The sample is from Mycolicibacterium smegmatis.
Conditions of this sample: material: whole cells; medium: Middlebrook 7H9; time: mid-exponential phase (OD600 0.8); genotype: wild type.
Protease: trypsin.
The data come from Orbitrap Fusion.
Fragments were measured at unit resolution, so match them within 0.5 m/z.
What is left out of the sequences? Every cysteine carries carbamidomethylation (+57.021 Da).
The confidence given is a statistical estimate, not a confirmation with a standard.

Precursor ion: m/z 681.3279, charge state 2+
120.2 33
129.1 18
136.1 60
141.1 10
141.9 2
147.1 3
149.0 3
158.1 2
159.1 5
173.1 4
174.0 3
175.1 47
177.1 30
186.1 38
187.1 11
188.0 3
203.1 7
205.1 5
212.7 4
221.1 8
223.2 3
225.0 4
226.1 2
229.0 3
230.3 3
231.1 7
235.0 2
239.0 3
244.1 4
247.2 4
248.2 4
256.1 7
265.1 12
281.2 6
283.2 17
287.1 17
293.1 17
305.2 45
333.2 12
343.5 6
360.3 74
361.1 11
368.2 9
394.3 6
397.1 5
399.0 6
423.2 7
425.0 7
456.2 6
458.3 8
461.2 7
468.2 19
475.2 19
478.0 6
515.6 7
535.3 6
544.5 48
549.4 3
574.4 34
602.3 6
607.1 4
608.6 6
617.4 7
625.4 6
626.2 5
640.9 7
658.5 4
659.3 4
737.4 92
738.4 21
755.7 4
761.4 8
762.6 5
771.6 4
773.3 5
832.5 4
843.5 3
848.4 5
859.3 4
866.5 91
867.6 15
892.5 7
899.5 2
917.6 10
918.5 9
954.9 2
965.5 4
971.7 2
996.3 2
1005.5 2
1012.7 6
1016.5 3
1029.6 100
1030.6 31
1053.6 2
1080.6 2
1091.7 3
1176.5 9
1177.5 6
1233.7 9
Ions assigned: {"175.1": "y1+", "360.3": "y3+", "475.2": "y4+", "574.4": "y5+", "737.4": "y6+", "866.5": "y7+", "1029.6": "y8+", "1176.5": "y9+", "1233.7": "y10+", "129.1": "b2+", "186.1": "b3+", "333.2": "b4+", "625.4": "b6+", "458.3": "y4-NH3+", "848.4": "y7-H2O+", "305.2": "a4+", "468.2": "a5+", "120.2": "F immonium", "136.1": "Y immonium", "361.1": "y3+ isotope", "738.4": "y6+ isotope", "867.6": "y7+ isotope", "1030.6": "y8+ isotope", "1177.5": "y9+ isotope"}
Possible sequences:
1) GAGFYEYVDGKR	very strong, 99%
Modifications: none; Mass error: +0.1 ppm; Backbone bonds with an ion: 9 of 11; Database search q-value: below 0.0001; Protein match: 3-hydroxyacyl-CoA dehydrogenase (MSMEG_5720, A0R465); Location: 601-612; Observed mass: 1360.641 Da; Order not shown by the fragments: G1-A2, G10-K11